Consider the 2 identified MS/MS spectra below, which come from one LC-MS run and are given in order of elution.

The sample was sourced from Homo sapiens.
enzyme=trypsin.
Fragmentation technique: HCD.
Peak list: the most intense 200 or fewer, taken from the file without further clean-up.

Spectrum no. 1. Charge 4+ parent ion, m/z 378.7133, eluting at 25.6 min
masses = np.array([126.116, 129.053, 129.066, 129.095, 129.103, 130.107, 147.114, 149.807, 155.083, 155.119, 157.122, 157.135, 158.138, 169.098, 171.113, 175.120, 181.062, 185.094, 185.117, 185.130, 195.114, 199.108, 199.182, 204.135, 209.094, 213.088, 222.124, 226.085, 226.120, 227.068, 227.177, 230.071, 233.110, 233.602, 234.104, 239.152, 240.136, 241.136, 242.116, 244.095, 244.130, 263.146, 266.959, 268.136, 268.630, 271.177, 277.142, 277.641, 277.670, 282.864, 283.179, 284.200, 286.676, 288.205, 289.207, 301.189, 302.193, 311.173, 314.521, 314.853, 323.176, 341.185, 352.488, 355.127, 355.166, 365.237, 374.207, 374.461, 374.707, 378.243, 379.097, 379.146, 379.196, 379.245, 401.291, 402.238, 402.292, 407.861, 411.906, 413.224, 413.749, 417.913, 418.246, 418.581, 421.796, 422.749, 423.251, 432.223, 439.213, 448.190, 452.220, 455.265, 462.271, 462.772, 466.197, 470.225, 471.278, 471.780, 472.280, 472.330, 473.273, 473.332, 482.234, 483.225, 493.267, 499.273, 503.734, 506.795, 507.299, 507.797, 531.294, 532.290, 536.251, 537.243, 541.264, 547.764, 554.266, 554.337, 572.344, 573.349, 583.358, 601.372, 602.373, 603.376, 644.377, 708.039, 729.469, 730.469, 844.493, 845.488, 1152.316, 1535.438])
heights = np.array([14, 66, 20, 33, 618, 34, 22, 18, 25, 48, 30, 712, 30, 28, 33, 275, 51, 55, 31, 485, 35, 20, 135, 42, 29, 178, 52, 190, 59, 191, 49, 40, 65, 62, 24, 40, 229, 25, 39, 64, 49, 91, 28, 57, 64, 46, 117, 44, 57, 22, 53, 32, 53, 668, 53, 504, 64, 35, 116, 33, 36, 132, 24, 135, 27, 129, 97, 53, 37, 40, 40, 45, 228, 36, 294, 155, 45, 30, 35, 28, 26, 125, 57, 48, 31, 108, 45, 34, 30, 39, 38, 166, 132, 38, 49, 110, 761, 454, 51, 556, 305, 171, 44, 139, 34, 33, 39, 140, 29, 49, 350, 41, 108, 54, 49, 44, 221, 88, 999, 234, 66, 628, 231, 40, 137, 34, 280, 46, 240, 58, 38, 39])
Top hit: QDQKAPDKEAILR (99%)
Elemental formula: C64H110N20O22; Calculated monoisotopic mass: 1510.8104 Da; Share of listed intensity explained: 60%; Bonds covered: 10 of 12
Marked peaks: 175.120 y1; 288.205 y2; 401.291 y3; 472.330 y4; 601.372 y5; 301.189 y5++; 729.469 y6; 365.237 y6++; 844.493 y7; 422.749 y7++; 471.278 y8++; 314.521 y8+++; 506.795 y9++; 244.095 b2; 271.177 y2-NH3; 583.358 y5-H2O; 413.749 y7-H2O++; 462.271 y8-H2O++; 226.085 b2-H2O; 227.068 b2-NH3; 355.127 b3-NH3; 482.234 b4-H2O; 483.225 b4-NH3; 242.116 b4-NH3++; 554.266 b5-NH3; 277.142 b5-H2O++; 547.764 b10-NH3++; 374.207 precursor-H2O++++; 157.135 internal-AI-CO; 169.098 internal-AP; 185.094 internal-PD-CO; 185.130 internal-AI; 199.182 internal-IL-CO; 213.088 internal-PD; 227.177 internal-IL; 244.130 internal-DK; 341.185 internal-PDK; 470.225 internal-PDKE; 541.264 internal-PDKEA; 158.138 internal-AI-CO isotope; 289.207 y2 isotope; 314.853 y8+++ isotope; 374.461 precursor-H2O++++ isotope; 402.292 y3 isotope; 423.251 y7++ isotope; 462.772 y8-H2O++ isotope; 471.780 y8++ isotope; 472.280 y8++ 2nd isotope; 473.332 y4 isotope; 507.299 y9++ isotope; 602.373 y5 isotope; 603.376 y5 2nd isotope; 730.469 y6 isotope

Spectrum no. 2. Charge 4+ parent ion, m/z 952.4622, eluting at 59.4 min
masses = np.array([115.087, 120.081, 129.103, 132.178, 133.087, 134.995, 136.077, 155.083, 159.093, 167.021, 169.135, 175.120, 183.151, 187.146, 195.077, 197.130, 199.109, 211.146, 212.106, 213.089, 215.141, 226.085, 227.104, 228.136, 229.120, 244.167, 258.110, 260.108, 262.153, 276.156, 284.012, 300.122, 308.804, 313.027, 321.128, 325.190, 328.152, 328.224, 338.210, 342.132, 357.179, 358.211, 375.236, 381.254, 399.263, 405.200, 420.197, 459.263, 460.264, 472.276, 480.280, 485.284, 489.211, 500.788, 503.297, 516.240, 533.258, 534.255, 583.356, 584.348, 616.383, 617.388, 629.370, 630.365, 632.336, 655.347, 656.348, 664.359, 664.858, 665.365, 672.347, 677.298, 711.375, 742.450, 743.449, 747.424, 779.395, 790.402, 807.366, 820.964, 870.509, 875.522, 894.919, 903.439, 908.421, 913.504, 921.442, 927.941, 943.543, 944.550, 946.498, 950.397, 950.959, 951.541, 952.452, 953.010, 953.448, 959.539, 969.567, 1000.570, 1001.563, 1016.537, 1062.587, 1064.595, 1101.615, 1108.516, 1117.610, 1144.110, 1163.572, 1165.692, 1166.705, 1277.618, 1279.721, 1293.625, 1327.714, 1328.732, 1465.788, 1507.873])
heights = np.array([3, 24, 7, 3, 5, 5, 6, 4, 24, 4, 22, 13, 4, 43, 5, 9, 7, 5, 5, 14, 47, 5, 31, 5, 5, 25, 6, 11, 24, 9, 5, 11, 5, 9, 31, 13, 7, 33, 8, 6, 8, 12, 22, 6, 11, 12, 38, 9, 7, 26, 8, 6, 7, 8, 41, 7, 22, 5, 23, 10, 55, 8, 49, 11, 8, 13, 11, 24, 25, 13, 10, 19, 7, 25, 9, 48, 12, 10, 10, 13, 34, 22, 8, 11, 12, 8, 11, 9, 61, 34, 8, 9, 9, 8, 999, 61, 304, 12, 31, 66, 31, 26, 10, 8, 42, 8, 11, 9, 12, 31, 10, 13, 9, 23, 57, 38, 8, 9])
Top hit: TLLAFEDMLENPLNSTQWM[+15.9949]NDPETGPVMLQISR (99%)
Elemental formula: C165H260N42O55S3; Calculated monoisotopic mass: 3805.8001 Da; Share of listed intensity explained: 30%; Bonds covered: 17 of 32
Marked peaks: 175.120 y1; 262.153 y2; 375.236 y3; 503.297 y4; 616.383 y5; 747.424 y6; 943.543 y8; 472.276 y8++; 1000.570 y9; 500.788 y9++; 1101.615 y10; 1327.714 y12; 664.359 y12++; 215.141 b2; 328.224 b3; 399.263 b4; 790.402 b7; 921.442 b8; 1163.572 b10; 1277.618 b11; 358.211 y3-NH3; 485.284 y4-H2O; 655.347 y12-H2O++; 197.130 b2-H2O; 381.254 b4-H2O; 903.439 b8-H2O; 187.146 a2; 155.083 internal-GP; 183.151 internal-PL-CO; 199.109 internal-PE-CO; 211.146 internal-PL; 212.106 internal-NP; 213.089 internal-DP; 227.104 internal-PE; 228.136 internal-LN; 325.190 internal-NPL; 328.152 internal-PET; 342.132 internal-DPE; 357.179 internal-LEN; 120.081 F immonium; 159.093 W immonium; 617.388 y5 isotope; 664.858 y12++ isotope; 665.365 y12++ 2nd isotope; 944.550 y8 isotope